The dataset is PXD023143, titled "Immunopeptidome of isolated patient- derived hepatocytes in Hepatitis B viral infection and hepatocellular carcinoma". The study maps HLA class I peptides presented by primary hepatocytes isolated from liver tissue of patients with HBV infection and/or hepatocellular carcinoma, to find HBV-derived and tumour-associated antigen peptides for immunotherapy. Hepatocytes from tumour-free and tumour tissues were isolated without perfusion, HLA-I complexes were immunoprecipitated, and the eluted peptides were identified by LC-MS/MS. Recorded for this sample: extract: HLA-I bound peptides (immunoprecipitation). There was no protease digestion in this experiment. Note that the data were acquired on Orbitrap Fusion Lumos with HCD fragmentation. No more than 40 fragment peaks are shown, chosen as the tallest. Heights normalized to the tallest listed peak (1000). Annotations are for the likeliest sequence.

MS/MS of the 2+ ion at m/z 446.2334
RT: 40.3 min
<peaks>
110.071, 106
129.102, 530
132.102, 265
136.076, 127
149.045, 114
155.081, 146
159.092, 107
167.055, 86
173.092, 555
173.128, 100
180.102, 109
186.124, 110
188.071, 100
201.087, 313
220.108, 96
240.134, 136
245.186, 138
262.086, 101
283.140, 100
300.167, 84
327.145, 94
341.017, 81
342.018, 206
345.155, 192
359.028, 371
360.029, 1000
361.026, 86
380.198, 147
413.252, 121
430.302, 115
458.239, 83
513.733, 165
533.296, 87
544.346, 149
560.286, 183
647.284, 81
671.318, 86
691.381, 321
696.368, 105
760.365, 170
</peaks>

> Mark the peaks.
132.102 y1+, 245.186 y2+, 430.302 y4+, 544.346 y5+, 691.381 y6+, 201.087 b2+, 647.284 b6+, 760.365 b7+, 696.368 b7-CH4SO+, 173.092 a2+, 300.167 int(NGK), 413.252 int(NGKL)

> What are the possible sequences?
AEM[Oxidation]NGKLI, 99%

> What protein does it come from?
Influenza virus NS1A-binding protein (IVNS1ABP, Q9Y6Y0), residues 364 to 371.